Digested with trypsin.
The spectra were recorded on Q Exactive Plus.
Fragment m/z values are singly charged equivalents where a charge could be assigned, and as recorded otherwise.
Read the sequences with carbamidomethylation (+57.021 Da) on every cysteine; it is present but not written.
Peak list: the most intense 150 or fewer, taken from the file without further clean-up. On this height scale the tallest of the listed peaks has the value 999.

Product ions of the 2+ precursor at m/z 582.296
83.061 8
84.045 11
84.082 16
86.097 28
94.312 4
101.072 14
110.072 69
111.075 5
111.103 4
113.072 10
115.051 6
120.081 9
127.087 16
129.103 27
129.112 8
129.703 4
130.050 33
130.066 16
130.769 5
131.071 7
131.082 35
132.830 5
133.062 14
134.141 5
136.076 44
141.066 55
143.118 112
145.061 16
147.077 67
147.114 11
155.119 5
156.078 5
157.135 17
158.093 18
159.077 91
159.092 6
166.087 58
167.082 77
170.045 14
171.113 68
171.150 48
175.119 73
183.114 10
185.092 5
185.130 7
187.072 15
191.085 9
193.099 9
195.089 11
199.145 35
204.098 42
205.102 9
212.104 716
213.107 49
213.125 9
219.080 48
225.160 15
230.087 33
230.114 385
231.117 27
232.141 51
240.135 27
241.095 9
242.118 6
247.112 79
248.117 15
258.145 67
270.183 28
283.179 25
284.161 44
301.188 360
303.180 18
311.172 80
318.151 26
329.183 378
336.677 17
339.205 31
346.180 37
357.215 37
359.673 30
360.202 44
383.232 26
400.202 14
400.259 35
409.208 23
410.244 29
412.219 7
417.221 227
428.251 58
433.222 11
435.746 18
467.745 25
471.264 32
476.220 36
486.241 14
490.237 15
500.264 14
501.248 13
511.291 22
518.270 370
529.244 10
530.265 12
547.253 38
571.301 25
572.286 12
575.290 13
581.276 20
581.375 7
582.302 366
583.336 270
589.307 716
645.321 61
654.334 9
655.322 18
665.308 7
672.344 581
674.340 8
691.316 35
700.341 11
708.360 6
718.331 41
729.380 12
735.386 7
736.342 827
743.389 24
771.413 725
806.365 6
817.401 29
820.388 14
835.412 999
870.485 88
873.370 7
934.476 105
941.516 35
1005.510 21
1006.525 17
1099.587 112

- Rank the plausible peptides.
  ASAVVM[Oxidation]ATGGAGR
Conf.: near certain

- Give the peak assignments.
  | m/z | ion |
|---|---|
| 115.051 | GG internal |
| 129.112 | imm. R |
| 131.082 | a(2) |
| 141.066 | b(2)-H2O |
| 143.118 | AV-CO internal |
| 158.093 | y(1)-NH3 |
| 159.077 | b(2) |
| 171.113 | AV internal |
| 171.150 | VV-CO internal |
| 175.119 | y(1) |
| 191.085 | M[Oxidation]A-CO internal |
| 199.145 | VV internal |
| 212.104 | b(3)-H2O |
| 213.107 | b(3)-H2O iso1 |
| 219.080 | M[Oxidation]A internal |
| 230.114 | b(3) |
| 231.117 | b(3) iso1 |
| 232.141 | y(2) |
| 240.135 | SAV-H2O internal |
| 247.112 | VM[Oxidation] internal |
| 248.117 | VM[Oxidation] internal iso1 |
| 258.145 | SAV internal |
| 270.183 | AVV internal |
| 301.188 | a(4) |
| 303.180 | y(3) |
| 311.172 | b(4)-H2O |
| 318.151 | VM[Oxidation]A internal |
| 329.183 | b(4) |
| 346.180 | VVM[Oxidation] internal |
| 357.215 | SAVV internal |
| 359.673 | y(8)-H2O++ |
| 360.202 | y(4) |
| 400.259 | a(5) |
| 409.208 | y(9)-H2O++ |
| 410.244 | b(5)-H2O |
| 417.221 | y(5) |
| 428.251 | b(5) |
| 435.746 | y(10)-CH4SO++ |
| 467.745 | y(10)++ |
| 500.264 | y(6)-H2O |
| 501.248 | y(6)-NH3 |
| 511.291 | b(6)-CH4SO |
| 518.270 | y(6) |
| 571.301 | y(7)-H2O |
| 572.286 | y(7)-NH3 |
| 575.290 | b(6) |
| 582.302 | precursor++ |
| 589.307 | y(7) |
| 672.344 | y(8)-CH4SO |
| 718.331 | y(8)-H2O |
| 736.342 | y(8) |
| 771.413 | y(9)-CH4SO |
| 817.401 | y(9)-H2O |
| 835.412 | y(9) |
| 870.485 | y(10)-CH4SO |
| 934.476 | y(10) |
| 941.516 | y(11)-CH4SO |
| 1005.510 | y(11) |